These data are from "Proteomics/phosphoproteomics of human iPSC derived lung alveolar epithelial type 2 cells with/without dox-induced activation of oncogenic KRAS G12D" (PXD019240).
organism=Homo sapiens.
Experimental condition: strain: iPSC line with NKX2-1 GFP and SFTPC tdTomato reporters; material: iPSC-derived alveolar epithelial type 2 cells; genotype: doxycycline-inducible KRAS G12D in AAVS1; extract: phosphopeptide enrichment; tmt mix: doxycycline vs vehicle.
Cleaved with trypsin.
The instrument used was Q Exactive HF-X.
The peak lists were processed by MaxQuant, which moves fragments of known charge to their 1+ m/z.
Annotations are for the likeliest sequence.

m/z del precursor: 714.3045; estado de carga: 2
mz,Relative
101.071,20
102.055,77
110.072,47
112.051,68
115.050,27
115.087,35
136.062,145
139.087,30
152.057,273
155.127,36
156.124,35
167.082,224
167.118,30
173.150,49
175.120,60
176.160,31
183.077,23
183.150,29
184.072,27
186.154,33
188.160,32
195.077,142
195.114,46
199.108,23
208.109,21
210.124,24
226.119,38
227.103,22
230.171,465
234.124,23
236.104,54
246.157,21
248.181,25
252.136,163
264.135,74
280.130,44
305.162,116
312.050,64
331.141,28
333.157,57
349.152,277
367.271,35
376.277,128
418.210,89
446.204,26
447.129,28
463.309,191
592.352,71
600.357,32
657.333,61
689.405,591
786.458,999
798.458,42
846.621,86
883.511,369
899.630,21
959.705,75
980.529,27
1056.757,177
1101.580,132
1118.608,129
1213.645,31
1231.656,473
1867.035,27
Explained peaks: y1 at 376.277; y2 at 463.309; y3 at 592.352; y4 at 689.405; y5 at 786.458; y6 at 883.511; b2-H3PO4 at 183.077; b3-H3PO4 at 280.130; b4-H3PO4 at 447.129; E immonium at 102.055; intact tag at 230.171
Possible peptides:
1) [Acetyl]-AS[Phospho]PS[Phospho]PPPESK[TMT6plex] 99%
Molecular formula: C53[13C]4H93N12[15N]O25P2 | Mass error: -2.9 ppm | Explained intensity: 43% | Bonds covered: 6 of 9 | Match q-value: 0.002 | Observed mass: 1426.594 Da